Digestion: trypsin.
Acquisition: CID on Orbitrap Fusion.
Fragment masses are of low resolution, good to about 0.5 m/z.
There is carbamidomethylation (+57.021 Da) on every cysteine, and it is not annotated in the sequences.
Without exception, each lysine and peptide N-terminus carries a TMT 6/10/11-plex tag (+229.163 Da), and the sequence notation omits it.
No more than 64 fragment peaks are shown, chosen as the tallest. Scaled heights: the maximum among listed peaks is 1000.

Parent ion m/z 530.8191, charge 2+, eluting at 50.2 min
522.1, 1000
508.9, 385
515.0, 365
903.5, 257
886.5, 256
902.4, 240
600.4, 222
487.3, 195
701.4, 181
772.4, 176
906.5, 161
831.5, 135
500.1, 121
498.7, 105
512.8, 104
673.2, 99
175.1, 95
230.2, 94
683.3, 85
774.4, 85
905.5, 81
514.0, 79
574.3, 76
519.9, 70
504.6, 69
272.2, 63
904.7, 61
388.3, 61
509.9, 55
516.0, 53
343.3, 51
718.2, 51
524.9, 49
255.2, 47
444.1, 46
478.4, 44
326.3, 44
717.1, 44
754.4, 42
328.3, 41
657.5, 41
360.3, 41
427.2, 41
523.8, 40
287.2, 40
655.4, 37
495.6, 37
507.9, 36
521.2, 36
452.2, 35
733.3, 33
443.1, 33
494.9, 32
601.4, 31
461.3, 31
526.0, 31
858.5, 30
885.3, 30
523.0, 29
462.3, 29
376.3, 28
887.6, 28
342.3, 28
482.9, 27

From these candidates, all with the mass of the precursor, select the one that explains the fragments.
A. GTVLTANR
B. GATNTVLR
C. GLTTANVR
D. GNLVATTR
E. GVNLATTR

The answer is A.

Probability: 99%
Fragment matches:
y1 175.1
y2-NH3 272.2
b1 287.2
b2 388.3
y4-H2O 443.1
y4 461.3
b3 487.3
p-H2O^2 522.1
y5 574.3
b4 600.4
b4 isotope 601.4
y6-H2O 655.4
y6 673.2
b5 701.4
b6-H2O 754.4
b6 772.4
y7 774.4
a7 858.5
b7 886.5
b7 isotope 887.6